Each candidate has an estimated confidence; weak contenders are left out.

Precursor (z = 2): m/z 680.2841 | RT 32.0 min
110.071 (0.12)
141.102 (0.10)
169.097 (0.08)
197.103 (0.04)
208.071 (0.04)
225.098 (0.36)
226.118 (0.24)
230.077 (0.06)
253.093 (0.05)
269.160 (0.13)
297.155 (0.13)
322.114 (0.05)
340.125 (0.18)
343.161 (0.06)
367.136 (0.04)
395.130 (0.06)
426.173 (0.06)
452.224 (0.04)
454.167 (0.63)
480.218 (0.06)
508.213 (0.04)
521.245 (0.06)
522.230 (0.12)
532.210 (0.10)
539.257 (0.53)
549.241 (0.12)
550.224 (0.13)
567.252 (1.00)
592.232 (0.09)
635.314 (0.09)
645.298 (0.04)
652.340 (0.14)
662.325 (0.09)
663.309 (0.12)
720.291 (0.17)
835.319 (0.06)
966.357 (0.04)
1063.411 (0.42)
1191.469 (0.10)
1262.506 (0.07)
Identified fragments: 141.102 [a2], 169.097 [b2], 226.118 [b3], 269.160 [a4], 297.155 [b4], 532.210 [y8(2+)], 592.232 [y4], 720.291 [y5], 835.319 [y6], 966.357 [y7], 1063.411 [y8], 1191.469 [y10], 1262.506 [y11]
Top hit: PAGAPMDQPC[Carbamidomethyl]C[Carbamidomethyl]R
Est. probability: 99%
Also possible: none found
Formula: C53H86N18O18S3 | Precursor mass error: +0.5 ppm | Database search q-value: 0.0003 | Source protein: SH3 domain containing GRB2 like 2, endophilin A1 (SH3GL2, Q08DX1) | Location: 285-296 | Protein's organism: Bos taurus | Precursor neutral mass: 1358.554 Da | Residues the ladder does not order: P9-R12

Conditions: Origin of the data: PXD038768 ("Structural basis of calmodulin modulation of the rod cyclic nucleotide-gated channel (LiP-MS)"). The sample is from Bos taurus. Recorded for this sample: material: rod outer segment membranes. Protease for the digest: trypsin. The mass spectrometer used was Orbitrap Exploris 480, with HCD as the fragmentation method.